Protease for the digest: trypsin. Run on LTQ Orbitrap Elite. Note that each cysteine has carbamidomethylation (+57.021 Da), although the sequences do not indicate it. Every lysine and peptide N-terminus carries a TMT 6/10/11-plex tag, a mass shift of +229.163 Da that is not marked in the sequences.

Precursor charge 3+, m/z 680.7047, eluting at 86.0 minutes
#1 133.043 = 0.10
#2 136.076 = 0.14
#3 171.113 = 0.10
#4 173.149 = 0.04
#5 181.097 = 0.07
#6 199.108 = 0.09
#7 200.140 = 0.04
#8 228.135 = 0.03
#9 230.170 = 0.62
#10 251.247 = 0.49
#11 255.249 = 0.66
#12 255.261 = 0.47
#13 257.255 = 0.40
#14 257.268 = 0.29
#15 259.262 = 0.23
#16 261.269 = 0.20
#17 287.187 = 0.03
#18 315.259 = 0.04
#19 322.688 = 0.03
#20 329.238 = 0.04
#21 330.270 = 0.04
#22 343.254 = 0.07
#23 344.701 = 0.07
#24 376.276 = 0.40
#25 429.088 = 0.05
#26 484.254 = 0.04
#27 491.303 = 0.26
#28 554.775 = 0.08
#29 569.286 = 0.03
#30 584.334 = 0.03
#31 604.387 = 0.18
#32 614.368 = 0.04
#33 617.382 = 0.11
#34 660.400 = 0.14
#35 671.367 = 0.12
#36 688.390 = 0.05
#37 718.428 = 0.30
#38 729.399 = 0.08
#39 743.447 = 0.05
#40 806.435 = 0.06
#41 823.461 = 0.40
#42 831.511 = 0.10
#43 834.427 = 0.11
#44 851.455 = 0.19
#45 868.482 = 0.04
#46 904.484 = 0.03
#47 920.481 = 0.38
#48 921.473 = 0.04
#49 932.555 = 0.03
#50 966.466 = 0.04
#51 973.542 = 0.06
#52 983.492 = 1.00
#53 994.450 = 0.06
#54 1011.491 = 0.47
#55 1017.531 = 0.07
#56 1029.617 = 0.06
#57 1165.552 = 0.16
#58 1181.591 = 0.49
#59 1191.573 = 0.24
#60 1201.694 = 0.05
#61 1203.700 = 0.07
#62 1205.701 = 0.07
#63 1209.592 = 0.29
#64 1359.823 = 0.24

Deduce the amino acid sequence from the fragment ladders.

For precursor m/z 680.7047 and charge 3+: neutral mass 2039.092 Da.

The y ladder begins at 19.018 (water plus a proton) and is read from the C-terminus:
y1 376.276: +357.258 = K(+229.16)
y2 491.303: +115.027 = D
y3 604.387: +113.084 = L/I
y4 718.428: +114.041 = N
y5 831.511: +113.083 = L/I
y6 932.555: +101.044 = T
y7 1029.617: +97.062 = P
Going from the last y ion to the whole peptide (MH+): 1010.48 = an unresolved gap

b ladder from the N-terminus, baseline proton = 1.007:
b 688.390: +687.383 = an unresolved gap
b 851.455: +163.065 = Y
b 1011.491: +160.036 = C(+57.02)
b 1209.592: +198.101 = a mass that would fit P + T

So far the sequence reads [687.383]YCPTLNLDK, with masses in place of the unread parts. Each L may be isoleucine.

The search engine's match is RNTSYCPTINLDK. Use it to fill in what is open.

(tmt)-RNTS weighs 687.387, for the gap of 687.383.
Whole peptide: calculated 2039.088 Da, measured 2039.092.

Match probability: 99%
Peaks accounted for:
376.276: y1
491.303: y2
604.387: y3
718.428: y4
831.511: y5
932.555: y6
1029.617: y7
688.390: b4
344.701: b4++
851.455: b5
1011.491: b6
554.775: b7++
1209.592: b8
584.334: b3-NH3
671.367: b4-NH3
834.427: b5-NH3
994.450: b6-NH3
1191.573: b8-H2O
660.400: a4
823.461: a5
983.492: a6
1181.591: a8
133.043: immonium C(cam)
136.076: immonium Y
230.170: whole tag